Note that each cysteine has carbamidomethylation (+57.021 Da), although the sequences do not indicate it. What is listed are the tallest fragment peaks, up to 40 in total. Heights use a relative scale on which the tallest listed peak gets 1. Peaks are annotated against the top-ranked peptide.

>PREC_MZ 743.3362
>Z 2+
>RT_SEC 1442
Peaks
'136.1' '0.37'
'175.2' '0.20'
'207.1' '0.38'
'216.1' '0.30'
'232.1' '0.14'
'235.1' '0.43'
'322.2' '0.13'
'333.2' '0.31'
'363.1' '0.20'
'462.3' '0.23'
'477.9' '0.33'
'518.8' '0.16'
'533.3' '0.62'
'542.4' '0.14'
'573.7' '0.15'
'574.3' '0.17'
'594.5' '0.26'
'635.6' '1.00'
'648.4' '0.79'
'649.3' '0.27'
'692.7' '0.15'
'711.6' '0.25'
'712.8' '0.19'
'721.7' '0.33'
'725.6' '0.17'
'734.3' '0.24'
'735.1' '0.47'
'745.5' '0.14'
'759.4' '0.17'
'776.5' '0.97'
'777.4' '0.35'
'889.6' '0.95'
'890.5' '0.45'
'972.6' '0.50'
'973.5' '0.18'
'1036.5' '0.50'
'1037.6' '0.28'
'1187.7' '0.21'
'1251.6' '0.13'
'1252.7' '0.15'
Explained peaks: 175.2 y1, 333.2 y3, 462.3 y4, 533.3 y5, 648.4 y6, 776.5 y7, 889.6 y8, 1036.5 y9, 518.8 y9 2+, 1251.6 y11, 235.1 b2, 322.2 b3, 759.4 y7-NH3, 207.1 a2, 734.3 precursor-H2O 2+, 649.3 y6 isotope, 777.4 y7 isotope, 890.5 y8 isotope, 1037.6 y9 isotope
Plausible peptides:
* YASQM(ox)LQDAESAR (very high)
PTMs: oxidation on M5
Formula: C60H96N18O24S
Theoretical neutral mass: 1484.6566 Da
Bond coverage: 10 of 12
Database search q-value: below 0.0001
Source protein: Endonuclease/exonuclease/phosphatase family protein (TGME49_293190, A0A125YFF2)
Protein positions: 147-159
Taxon: Toxoplasma gondii
Precursor neutral mass: 1484.658 Da
Residues whose order the peaks leave open: Y1-A2, S11-A12

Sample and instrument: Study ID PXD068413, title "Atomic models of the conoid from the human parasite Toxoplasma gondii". The origin of the sample is Toxoplasma gondii. Proteins were subjected to digestion with trypsin. The spectra were recorded on Orbitrap Eclipse. Expect fragment mass errors of up to 0.5 m/z.